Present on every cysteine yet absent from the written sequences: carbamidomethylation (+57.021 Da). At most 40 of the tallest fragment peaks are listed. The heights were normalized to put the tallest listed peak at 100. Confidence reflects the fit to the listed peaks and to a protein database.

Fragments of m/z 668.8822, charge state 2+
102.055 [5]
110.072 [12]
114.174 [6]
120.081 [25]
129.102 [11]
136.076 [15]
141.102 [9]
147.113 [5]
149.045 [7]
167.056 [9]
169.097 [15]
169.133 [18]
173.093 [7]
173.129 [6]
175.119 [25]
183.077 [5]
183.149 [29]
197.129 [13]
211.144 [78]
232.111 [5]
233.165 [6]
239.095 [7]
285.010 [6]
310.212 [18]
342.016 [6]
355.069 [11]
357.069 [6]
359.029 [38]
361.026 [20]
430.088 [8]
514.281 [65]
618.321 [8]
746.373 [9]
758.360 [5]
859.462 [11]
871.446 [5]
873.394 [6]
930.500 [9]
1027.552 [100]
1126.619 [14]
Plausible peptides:
#1 LPVPALQQSLDR: 99%
Bond coverage: 7 of 11
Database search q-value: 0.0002
Protein: Choline/carnitine acyltransferase domain-containing protein (CRAT, A0ABI7XV32)
Protein positions: 38-49
Measured neutral mass: 1335.750 Da
Order not fixed by the main ion series: L1-P2, Q8-D11
Assignments:
m/z 141.102: internal PA-CO
m/z 169.097: internal PA
m/z 169.133: internal PV-CO
m/z 175.119: y1
m/z 183.149: a2
m/z 197.129: internal PV
m/z 211.144: b2
m/z 310.212: b3
m/z 514.281: y9++
m/z 618.321: y5
m/z 746.373: y6
m/z 859.462: y7
m/z 930.500: y8
m/z 1027.552: y9
m/z 1126.619: y10

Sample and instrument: The sample originates from Felis catus. Cleavage enzyme: trypsin. Measured on Q Exactive (HCD).